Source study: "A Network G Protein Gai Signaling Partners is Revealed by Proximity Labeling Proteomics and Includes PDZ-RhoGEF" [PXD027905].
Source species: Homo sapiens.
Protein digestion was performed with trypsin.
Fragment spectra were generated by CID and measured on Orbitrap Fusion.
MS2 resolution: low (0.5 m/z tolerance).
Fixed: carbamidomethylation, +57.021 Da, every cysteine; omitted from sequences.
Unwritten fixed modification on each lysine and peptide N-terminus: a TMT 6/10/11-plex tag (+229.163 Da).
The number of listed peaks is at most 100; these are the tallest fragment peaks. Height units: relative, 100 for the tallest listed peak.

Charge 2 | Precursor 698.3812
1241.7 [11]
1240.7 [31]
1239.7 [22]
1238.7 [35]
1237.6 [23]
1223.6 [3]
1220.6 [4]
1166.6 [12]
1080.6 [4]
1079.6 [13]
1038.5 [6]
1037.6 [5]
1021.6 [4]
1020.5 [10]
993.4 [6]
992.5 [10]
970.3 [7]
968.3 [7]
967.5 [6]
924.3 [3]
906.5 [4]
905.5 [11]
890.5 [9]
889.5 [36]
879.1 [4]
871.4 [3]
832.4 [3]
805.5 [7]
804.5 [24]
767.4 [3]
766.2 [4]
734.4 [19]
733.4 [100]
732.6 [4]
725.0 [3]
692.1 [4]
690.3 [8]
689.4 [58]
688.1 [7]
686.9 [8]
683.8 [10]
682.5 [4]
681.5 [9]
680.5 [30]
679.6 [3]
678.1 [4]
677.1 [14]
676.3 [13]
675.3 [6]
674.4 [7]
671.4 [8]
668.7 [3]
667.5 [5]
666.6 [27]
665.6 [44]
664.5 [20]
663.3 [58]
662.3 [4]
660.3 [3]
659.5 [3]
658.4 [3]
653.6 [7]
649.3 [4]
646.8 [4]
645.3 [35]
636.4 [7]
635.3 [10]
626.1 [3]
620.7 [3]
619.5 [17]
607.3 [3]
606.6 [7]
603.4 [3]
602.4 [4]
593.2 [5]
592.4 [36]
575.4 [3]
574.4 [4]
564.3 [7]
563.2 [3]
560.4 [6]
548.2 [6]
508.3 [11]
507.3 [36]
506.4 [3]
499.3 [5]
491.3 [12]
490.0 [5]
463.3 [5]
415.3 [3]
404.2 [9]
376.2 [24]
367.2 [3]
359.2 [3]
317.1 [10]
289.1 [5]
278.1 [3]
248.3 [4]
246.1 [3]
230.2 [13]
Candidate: SSSTAPEMK
How sure: 0.99
Formula: C53[13C]8H104N12[15N]2O20S
Precursor error: -0.2 ppm
Backbone bonds with an ion: 8 of 8
Source protein: Transcription factor 20 (TCF20, Q9UGU0)
Residues: 824-832
Precursor neutral mass: 1394.748 Da
Ion assignments: a1 289.1; b1 317.1; y4²⁺ 367.2; y1 or a2 376.2; b2 404.2; a3 463.3; b3 491.3; y2 507.3; y2 M+1 508.3; a4 564.3; b4 592.4; b4 M+1 593.2; y3 636.4; b5-H2O 645.3; b5 663.3; p-H2O²⁺ 689.4; y4 733.4; y4 M+1 734.4; y5 804.5; y5 M+1 805.5; b7-H2O 871.4; b7 889.5; b7 M+1 890.5; y6 905.5; y6 M+1 906.5; y7 992.5; y7 M+1 993.4; b8 1020.5; b8 M+1 1021.6; y8 1079.6; y8 M+1 1080.6